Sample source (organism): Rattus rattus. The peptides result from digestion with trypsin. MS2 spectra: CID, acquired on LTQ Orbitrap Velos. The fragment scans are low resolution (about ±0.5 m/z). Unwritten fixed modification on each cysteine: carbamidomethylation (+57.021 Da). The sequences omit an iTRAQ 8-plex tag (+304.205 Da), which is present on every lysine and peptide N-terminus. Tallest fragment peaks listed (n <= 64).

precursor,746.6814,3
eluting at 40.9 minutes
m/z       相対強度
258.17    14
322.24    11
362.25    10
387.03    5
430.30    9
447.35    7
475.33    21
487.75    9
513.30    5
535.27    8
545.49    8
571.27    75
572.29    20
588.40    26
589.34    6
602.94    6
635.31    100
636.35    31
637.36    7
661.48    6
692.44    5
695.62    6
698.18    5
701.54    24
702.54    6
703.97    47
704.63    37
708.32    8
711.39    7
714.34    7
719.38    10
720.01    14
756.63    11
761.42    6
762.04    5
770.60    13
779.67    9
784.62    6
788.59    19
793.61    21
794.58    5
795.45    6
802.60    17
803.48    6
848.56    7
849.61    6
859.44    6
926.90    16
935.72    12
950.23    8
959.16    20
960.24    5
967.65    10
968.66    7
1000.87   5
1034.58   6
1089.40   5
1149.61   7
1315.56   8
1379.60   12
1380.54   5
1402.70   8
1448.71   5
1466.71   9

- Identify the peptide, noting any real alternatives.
  1. GIIIM[Oxidation]GEDDDSHPSEM[Oxidation]R 0.99

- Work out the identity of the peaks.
  y2 322.24; b1 362.25; y7²⁺ 430.30; a2 447.35; b2 475.33; y8²⁺ 487.75; y9²⁺ 545.49; b3 588.40; b3 iso1 589.34; y10²⁺ 602.94; y5 635.31; y5 iso1 636.35; b4 701.54; b4 iso1 702.54; b12-H2O²⁺ 793.61; b12²⁺ 802.60; b5 848.56; y7 859.44; b15²⁺ 959.16; b7 1034.58; y9 1089.40; b8 1149.61; b10 1379.60; b10 iso1 1380.54; b11-H2O 1448.71; b11 1466.71

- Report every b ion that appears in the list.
  b1, b2, b3, b4, b5, b7, b8, b10, b11, b12 and b15.

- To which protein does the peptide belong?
  PITH domain-containing protein 1 (Pithd1, A0A8I6AJ04, Rattus norvegicus), residues 133 to 149 (other genes whose proteins hold it: 1).

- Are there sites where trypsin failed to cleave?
  No site was missed.